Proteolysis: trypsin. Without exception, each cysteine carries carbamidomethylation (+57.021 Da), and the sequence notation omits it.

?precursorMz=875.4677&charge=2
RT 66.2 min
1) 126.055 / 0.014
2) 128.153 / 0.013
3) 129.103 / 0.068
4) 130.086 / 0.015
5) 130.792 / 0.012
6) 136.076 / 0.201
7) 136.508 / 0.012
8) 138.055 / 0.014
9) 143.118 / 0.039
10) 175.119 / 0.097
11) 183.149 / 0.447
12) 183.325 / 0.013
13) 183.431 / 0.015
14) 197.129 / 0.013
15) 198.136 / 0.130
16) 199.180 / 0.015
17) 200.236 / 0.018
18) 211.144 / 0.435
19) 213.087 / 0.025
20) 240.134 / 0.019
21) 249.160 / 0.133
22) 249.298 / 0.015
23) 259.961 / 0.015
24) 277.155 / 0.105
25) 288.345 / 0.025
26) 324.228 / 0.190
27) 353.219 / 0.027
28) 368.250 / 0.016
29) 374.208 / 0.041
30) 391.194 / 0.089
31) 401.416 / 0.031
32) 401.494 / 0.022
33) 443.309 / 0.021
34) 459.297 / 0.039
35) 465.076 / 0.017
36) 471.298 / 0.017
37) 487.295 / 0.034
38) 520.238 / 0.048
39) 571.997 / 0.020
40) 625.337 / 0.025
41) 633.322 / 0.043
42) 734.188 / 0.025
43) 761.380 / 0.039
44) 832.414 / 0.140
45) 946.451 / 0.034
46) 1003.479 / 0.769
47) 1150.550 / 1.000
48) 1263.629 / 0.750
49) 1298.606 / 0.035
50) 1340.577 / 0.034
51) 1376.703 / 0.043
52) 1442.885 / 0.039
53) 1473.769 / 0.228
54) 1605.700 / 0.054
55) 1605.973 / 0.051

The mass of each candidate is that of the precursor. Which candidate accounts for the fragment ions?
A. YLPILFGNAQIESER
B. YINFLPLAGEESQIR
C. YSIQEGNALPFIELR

Best fit: A
For the b and y ions, the match counts are 15 for A, 5 for B and 1 for C.

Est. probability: 0.90
Fragment annotation: 175.119: y1, 391.194: y3, 520.238: y4, 633.322: y5, 761.380: y6, 832.414: y7, 946.451: y8, 1003.479: y9, 1150.550: y10, 1263.629: y11, 1376.703: y12, 1473.769: y13, 277.155: b2, 374.208: b3, 487.295: b4, 249.160: a2, 459.297: a4, 183.149: int LP-CO, 211.144: int LP, 324.228: int LPI, 471.298: int PILF, 136.076: imm Y